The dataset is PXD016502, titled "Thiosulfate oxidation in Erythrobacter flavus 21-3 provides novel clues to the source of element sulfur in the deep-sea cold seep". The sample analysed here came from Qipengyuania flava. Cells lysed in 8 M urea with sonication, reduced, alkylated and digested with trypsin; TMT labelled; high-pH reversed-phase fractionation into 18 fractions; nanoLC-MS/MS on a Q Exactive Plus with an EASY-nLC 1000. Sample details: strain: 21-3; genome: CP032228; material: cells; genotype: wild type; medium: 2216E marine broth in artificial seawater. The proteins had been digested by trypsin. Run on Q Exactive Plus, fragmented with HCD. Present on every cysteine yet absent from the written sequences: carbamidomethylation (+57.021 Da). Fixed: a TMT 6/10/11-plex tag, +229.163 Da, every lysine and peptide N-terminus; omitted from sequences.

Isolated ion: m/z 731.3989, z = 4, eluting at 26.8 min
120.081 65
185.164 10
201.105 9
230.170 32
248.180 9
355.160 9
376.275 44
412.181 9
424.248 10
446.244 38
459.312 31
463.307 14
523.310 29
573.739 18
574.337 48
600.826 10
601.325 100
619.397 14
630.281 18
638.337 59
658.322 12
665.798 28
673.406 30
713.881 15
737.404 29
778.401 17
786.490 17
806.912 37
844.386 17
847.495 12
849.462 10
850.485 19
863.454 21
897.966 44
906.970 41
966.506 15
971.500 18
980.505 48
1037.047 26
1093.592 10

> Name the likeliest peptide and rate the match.
TDPDADKPQEGISFILVDM(+15.99)K
Confidence: near certain
Next best: none

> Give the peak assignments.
[(601.325, "b7++"), (120.081, "F immonium"), (638.337, "y3"), (980.505, "b14++"), (574.337, "y3-CH4SO"), (376.275, "y1"), (897.966, "b13-H2O++"), (906.970, "b13++"), (446.244, "b2"), (806.912, "b11++"), (230.170, "whole tag"), (459.312, "y2-CH4SO"), (673.406, "y4-CH4SO"), (523.310, "y2"), (737.404, "y4"), (1037.047, "b15++"), (863.454, "b12++"), (850.485, "y5"), (971.500, "b14-H2O++"), (786.490, "y5-CH4SO"), (844.386, "b6"), (778.401, "b10++"), (713.881, "b9++"), (658.322, "b4"), (1093.592, "b16++"), (412.181, "int(PQEG)"), (355.160, "int(PQE)")]

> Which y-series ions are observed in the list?
y1, y2, y3, y4 and y5.